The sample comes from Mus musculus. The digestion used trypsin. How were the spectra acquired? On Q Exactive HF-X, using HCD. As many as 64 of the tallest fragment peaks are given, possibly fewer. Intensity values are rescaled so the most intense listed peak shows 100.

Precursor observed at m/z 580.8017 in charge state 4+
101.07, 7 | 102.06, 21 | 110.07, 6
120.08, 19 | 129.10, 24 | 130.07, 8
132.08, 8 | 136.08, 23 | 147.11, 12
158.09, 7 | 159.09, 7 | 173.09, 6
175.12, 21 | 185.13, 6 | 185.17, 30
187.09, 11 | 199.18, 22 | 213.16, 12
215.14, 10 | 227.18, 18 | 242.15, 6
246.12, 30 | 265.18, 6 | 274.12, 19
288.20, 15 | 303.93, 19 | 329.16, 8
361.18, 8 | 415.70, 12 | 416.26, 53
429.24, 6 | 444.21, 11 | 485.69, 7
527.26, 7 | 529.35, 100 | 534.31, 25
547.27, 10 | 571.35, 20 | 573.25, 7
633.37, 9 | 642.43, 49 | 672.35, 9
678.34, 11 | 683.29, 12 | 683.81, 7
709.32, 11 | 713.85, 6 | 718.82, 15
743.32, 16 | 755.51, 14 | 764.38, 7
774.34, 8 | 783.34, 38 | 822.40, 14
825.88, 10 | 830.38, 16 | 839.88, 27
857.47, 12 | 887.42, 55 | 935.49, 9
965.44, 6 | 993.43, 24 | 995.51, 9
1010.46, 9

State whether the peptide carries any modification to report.
No modifications to list.

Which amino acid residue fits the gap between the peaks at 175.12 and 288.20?
Gap of 113.08 observed, consistent with residue mass 113.08 for leucine or isoleucine (L/I).

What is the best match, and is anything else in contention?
{"GRDPTSESYKEDAELLLQIR": 0.99}

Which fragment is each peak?
101.07 is Imm-Q, 102.06 is Imm-E, 136.08 is Imm-Y, 158.09 is y1-17, 175.12 is y1, 199.18 is internal LL-28, 227.18 is internal LL, 242.15 is internal LQ, 265.18 is y4^2+, 288.20 is y2, 329.16 is b3, 416.26 is y3, 444.21 is internal KEDA, 527.26 is b5, 529.35 is y4, 642.43 is y5, 678.34 is b18^3+, 683.29 is b12^2+, 718.82 is b13^2+, 743.32 is b7, 755.51 is y6, 774.34 is b14-18^2+, 783.34 is b14^2+, 839.88 is b15^2+, 887.42 is b16-18^2+, 965.44 is a9, 993.43 is b9

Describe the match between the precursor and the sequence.
Referenced to the computed m/z of 580.7999, the error is +3.0 ppm.